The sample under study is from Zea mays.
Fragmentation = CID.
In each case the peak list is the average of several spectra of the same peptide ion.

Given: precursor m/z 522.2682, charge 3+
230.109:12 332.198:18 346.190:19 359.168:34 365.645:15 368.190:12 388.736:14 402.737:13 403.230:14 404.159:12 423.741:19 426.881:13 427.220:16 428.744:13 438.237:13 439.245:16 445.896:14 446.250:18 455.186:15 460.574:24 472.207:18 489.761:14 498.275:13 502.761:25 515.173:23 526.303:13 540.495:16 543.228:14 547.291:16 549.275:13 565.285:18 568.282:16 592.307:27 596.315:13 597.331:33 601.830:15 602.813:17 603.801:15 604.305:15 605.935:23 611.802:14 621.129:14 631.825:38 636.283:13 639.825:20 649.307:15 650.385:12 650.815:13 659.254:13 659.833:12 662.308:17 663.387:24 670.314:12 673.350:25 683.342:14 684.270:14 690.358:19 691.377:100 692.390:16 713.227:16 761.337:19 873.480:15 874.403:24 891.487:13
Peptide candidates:
1) KHTAPGVLSMANAGPN	very strong, 99%
Mods: none
Molecular formula: C66H109N21O21S
Calculated mass: 1563.7828 Da
Share of listed intensity explained: 39%
Backbone bonds with an ion: 9 of 15
Annotation:
230.109 12 y2
332.198 18 none
346.190 19 b7++
359.168 34 none
365.645 15 none
368.190 12 none
388.736 14 none
402.737 13 b8++
403.230 14 none
404.159 12 internal-SMAN
423.741 19 none
426.881 13 none
427.220 16 none
428.744 13 none
438.237 13 b4
439.245 16 none
445.896 14 none
446.250 18 b9++
455.186 15 y5-NH3
460.574 24 none
472.207 18 y5
489.761 14 none
498.275 13 none
502.761 25 b10-H2O++
515.173 23 none
526.303 13 none
540.495 16 none
543.228 14 none
547.291 16 b11++
549.275 13 none
565.285 18 none
568.282 16 none
592.307 27 b6
596.315 13 none
597.331 33 none
601.830 15 none
602.813 17 none
603.801 15 none
604.305 15 b12++
605.935 23 none
611.802 14 none
621.129 14 none
631.825 38 none
636.283 13 none
639.825 20 b13++
649.307 15 none
650.385 12 none
650.815 13 none
659.254 13 none
659.833 12 b14-NH3++
662.308 17 none
663.387 24 a7
670.314 12 none
673.350 25 b7-H2O
683.342 14 none
684.270 14 none
690.358 19 none
691.377 100 b7
692.390 16 b7 13C
713.227 16 none
761.337 19 none
873.480 15 b9-H2O
874.403 24 y9
891.487 13 b9